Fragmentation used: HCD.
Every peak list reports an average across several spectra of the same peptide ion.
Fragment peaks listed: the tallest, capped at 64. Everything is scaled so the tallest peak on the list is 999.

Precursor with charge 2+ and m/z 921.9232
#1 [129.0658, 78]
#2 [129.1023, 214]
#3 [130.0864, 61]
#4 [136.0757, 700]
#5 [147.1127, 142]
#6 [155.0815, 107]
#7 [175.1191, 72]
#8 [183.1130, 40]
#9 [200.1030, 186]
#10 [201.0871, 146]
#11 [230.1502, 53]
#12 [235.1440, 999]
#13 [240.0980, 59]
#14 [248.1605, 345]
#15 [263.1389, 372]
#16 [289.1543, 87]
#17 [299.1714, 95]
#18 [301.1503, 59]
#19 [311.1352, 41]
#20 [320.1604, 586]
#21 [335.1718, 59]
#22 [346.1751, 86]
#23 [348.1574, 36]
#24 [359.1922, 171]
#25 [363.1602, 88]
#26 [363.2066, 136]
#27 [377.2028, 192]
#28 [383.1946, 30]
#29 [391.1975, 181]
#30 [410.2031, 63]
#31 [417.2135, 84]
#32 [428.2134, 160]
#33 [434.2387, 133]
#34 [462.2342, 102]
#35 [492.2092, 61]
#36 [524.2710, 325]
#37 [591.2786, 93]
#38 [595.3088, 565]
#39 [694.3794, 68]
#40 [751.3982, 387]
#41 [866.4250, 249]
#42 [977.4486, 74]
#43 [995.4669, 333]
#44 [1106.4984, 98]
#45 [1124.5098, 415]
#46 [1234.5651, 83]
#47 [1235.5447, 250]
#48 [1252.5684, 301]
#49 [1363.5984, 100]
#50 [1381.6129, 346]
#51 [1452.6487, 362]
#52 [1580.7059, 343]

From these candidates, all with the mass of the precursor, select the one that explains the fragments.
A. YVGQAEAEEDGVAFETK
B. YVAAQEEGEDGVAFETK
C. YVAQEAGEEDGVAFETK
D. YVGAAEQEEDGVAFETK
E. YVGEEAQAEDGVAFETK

The answer is YVGAAEQEEDGVAFETK, option D. How many b and y ions match? 14 for A, 13 for B, 17 for C, 19 for D and 13 for E.

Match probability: 0.99
Identified fragments: 129.0658 (internal GA), 129.1023 (y1-H2O), 130.0864 (y1-NH3), 136.0757 (Imm-Y), 147.1127 (y1), 200.1030 (internal GAA), 201.0871 (internal AE), 230.1502 (y2-H2O), 235.1440 (a2), 248.1605 (y2), 263.1389 (b2), 299.1714 (internal VGAA), 320.1604 (b3), 348.1574 (internal AFE), 359.1922 (y3-H2O), 363.2066 (a4), 377.2028 (y3), 391.1975 (b4), 434.2387 (a5), 462.2342 (b5), 524.2710 (y4), 591.2786 (b6), 595.3088 (y5), 694.3794 (y6), 751.3982 (y7), 866.4250 (y8), 995.4669 (y9), 1106.4984 (y10-H2O), 1124.5098 (y10), 1234.5651 (y11-H2O), 1235.5447 (y11-NH3), 1252.5684 (y11), 1363.5984 (y12-H2O), 1381.6129 (y12), 1452.6487 (y13), 1580.7059 (y15)